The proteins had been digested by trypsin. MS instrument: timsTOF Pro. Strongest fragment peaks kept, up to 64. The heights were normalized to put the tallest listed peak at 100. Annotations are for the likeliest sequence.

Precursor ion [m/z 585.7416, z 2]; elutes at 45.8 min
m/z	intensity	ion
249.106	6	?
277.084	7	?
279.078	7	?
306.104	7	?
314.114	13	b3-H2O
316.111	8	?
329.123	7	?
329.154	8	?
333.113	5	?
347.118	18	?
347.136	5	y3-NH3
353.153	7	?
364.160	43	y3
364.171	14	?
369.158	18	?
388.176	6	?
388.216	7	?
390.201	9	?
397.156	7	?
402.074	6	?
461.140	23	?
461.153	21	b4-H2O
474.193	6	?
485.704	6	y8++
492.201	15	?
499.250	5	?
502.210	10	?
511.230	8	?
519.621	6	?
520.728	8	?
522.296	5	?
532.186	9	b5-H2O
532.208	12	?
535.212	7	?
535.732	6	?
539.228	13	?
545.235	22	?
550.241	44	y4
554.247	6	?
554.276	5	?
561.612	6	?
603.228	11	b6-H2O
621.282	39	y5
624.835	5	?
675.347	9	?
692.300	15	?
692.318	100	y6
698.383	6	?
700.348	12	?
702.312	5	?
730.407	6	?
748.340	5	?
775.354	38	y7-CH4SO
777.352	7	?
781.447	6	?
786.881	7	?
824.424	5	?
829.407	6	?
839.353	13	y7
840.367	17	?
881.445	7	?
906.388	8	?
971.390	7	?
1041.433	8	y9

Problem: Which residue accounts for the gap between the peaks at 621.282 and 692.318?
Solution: Gap: 71.036 | Match: alanine (A) | Residue mass: 71.037

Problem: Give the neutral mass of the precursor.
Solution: Taking the proton mass 1.00728 off the m/z and then multiplying by 2 gives 1169.469 Da.

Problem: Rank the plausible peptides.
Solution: EAMM(+15.99)AAWC(+57.02)GK (0.99)

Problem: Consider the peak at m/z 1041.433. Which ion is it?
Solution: The ion y9 accounts for m/z 1041.433: the last 9 residues (AMMAAWCGK), charge 1+.

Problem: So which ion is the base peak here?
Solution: The peak at m/z 692.318 is the ion y6, which here means the last 6 residues (AAWCGK), charge 1+.